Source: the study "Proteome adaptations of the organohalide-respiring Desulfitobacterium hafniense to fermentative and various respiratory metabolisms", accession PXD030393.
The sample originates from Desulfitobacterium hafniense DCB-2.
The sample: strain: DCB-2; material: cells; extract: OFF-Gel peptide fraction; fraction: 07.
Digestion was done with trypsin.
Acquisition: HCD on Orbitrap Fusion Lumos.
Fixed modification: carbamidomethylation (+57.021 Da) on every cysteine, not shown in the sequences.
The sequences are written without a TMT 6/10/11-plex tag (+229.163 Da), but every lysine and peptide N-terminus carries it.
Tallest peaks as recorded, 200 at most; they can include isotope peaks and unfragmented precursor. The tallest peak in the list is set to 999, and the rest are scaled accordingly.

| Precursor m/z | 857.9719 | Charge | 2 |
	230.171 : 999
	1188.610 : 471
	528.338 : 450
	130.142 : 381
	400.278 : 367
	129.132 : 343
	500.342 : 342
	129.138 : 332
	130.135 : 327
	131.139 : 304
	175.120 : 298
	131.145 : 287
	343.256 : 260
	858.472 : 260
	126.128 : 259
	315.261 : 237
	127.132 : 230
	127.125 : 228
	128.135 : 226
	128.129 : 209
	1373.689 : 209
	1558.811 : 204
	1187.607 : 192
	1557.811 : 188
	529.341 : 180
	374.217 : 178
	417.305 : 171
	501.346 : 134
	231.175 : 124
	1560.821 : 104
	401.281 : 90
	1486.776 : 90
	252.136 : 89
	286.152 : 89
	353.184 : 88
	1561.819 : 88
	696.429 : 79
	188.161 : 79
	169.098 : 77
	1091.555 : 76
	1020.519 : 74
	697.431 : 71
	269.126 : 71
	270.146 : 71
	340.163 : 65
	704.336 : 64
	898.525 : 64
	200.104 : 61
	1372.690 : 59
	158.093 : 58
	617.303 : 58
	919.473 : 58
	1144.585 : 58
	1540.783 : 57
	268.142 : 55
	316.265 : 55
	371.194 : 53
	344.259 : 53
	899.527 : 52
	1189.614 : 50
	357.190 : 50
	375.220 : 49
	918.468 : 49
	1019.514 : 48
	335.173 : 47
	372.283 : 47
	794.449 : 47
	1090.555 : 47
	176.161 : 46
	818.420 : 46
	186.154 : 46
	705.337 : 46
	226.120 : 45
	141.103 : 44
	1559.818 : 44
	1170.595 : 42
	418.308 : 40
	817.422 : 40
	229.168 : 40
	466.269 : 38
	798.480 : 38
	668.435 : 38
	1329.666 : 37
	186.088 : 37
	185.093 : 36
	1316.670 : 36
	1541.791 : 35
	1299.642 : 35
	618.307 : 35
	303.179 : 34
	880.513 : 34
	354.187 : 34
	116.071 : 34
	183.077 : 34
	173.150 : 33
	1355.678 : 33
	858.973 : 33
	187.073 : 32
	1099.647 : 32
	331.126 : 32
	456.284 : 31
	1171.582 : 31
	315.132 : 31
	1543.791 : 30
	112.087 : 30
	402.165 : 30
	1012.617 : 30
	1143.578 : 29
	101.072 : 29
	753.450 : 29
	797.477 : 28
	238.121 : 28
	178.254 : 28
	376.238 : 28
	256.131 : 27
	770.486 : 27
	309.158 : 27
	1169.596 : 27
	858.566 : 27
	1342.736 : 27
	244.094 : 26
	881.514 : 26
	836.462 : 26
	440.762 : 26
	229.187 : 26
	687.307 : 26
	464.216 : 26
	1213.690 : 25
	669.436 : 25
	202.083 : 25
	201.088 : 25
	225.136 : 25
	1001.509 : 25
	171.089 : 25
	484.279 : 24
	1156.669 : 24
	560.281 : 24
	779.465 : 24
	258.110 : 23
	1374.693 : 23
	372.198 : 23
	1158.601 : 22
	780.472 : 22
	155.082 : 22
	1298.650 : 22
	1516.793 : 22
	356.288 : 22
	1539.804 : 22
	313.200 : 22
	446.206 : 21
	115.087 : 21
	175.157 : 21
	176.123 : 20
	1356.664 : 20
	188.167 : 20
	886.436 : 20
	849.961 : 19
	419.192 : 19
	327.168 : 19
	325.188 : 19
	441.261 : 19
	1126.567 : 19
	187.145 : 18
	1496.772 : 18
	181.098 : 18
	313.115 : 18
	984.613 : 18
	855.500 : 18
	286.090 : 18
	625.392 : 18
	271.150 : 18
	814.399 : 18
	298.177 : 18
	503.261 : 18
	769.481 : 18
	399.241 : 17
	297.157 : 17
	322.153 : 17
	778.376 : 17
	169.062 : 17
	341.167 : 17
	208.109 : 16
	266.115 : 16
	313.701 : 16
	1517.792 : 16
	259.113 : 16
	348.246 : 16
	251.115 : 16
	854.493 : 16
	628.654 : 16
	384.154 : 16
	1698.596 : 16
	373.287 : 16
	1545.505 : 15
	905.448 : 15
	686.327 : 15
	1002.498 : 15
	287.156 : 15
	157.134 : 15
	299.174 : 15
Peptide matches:
1. LGQPATTLSGGEAQR (99%)
Mods: only the fixed ones
Elemental formula: C69[13C]4H124N21[15N]O25
Share of listed intensity explained: 63%
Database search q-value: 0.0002
Species: Desulfitobacterium hafniense
Neutral mass: 1713.929 Da
Assignments:
y1 175.120
y2 303.179
y3 374.217
y4 503.261
y5 560.281
y6 617.303
y7 704.336
y8 817.422
y9 918.468
y10 1019.514
y11 1090.555
y12 1187.607
y14 1372.690
b1 343.256
b2 400.278
b3 528.338
b4 625.392
b5 696.429
b6 797.477
b7 898.525
y1-NH3 158.093
y2-NH3 286.152
y3-NH3 357.190
y7-H2O 686.327
y7-NH3 687.307
y10-H2O 1001.509
y10-NH3 1002.498
y12-H2O 1169.596
y13-NH3 1298.650
b6-H2O 779.465
b7-H2O 880.513
a1 315.261
a2 372.283
a3 500.342
a5 668.435
a6 769.481
int(SGG) 202.083
int(GGE) 244.094
int(PAT-H2O) 252.136
int(GEA) 258.110
int(PAT) 270.146
int(QPA) 297.157
int(GGEA) 315.132
int(SGGE) 331.126
int(PATT) 371.194
int(PATTL) 484.279
imm. Q 101.072
imm. R-NH3 112.087
tag ion 230.171
tag reporter 126.128
tag reporter 127.125
tag reporter 127.132
tag reporter 128.129
tag reporter 128.135
tag reporter 129.132
tag reporter 129.138
tag reporter 130.135
tag reporter 130.142
tag reporter 131.139
tag reporter 131.145
y1 M+1 176.123
tag ion M+1 231.175
int(PAT) M+1 271.150
y2-NH3 M+1 287.156
a1 M+1 316.265
b1 M+1 344.259
int(PATT) M+1 372.198
a2 M+1 373.287
y3 M+1 375.220
b2 M+1 401.281
a3 M+1 501.346
b3 M+1 529.341
y6 M+1 618.307
a5 M+1 669.436
b5 M+1 697.431
y7 M+1 705.337
b6-H2O M+1 780.472
b7-H2O M+1 881.514
b7 M+1 899.527